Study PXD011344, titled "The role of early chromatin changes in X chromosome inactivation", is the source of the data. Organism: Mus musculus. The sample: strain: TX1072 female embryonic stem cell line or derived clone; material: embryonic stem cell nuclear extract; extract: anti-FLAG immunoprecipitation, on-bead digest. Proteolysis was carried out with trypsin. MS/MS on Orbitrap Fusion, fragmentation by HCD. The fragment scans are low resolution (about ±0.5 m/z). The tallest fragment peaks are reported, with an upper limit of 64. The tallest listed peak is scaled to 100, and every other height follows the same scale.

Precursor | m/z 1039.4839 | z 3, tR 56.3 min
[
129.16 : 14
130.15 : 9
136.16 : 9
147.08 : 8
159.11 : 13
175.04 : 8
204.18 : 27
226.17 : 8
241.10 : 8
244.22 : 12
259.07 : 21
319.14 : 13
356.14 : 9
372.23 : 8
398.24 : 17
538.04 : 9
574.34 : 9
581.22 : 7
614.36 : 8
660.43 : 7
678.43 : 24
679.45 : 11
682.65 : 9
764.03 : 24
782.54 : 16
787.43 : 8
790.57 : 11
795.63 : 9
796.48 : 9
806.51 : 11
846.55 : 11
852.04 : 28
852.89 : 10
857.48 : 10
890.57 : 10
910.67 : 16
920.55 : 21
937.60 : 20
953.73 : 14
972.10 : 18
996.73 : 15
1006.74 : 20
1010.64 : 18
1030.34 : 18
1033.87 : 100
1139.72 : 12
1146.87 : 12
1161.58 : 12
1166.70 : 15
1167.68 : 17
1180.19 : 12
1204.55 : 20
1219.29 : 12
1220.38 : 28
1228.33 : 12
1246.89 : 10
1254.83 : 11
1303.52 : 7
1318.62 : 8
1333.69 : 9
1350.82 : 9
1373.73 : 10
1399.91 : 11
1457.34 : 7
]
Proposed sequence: EELYQNLTREQADYCVSHMKPYVDGK, near certain
Chemical formula: C135H206N36O45S2; Calculated monoisotopic mass: 3115.4379 Da; Precursor error: -2.6 ppm; Share of listed intensity explained: 49%; Bond coverage: 16 of 25; From protein: Spectrin alpha chain, non-erythrocytic 1 (Sptan1, P16546); Organism: Mus musculus; Residues whose order the peaks leave open: Y4-L7, T8-R9, Q11-D13, C15-V16, P21-V23
Fragment matches:
[
129.16 : 14 (y1-H2O)
130.15 : 9 (none)
136.16 : 9 (immonium Y)
147.08 : 8 (y1)
159.11 : 13 (none)
175.04 : 8 (none)
204.18 : 27 (y2)
226.17 : 8 (none)
241.10 : 8 (b2-H2O)
244.22 : 12 (none)
259.07 : 21 (b2)
319.14 : 13 (y3)
356.14 : 9 (none)
372.23 : 8 (b3)
398.24 : 17 (none)
538.04 : 9 (y9++)
574.34 : 9 (b9++)
581.22 : 7 (none)
614.36 : 8 (y16+++)
660.43 : 7 (y6-H2O)
678.43 : 24 (y6)
679.45 : 11 (y6 iso1)
682.65 : 9 (y12++)
764.03 : 24 (y13++)
782.54 : 16 (none)
787.43 : 8 (none)
790.57 : 11 (none)
795.63 : 9 (none)
796.48 : 9 (none)
806.51 : 11 (y7)
846.55 : 11 (none)
852.04 : 28 (none)
852.89 : 10 (none)
857.48 : 10 (none)
890.57 : 10 (b7)
910.67 : 16 (none)
920.55 : 21 (none)
937.60 : 20 (y8)
953.73 : 14 (y24+++)
972.10 : 18 (b24+++)
996.73 : 15 (y25+++)
1006.74 : 20 (none)
1010.64 : 18 (none)
1030.34 : 18 (none)
1033.87 : 100 (prec-H2O+++)
1139.72 : 12 (none)
1146.87 : 12 (none)
1161.58 : 12 (y10)
1166.70 : 15 (none)
1167.68 : 17 (none)
1180.19 : 12 (none)
1204.55 : 20 (none)
1219.29 : 12 (none)
1220.38 : 28 (b20++)
1228.33 : 12 (none)
1246.89 : 10 (none)
1254.83 : 11 (none)
1303.52 : 7 (none)
1318.62 : 8 (none)
1333.69 : 9 (none)
1350.82 : 9 (none)
1373.73 : 10 (none)
1399.91 : 11 (b23++)
1457.34 : 7 (b24++)
]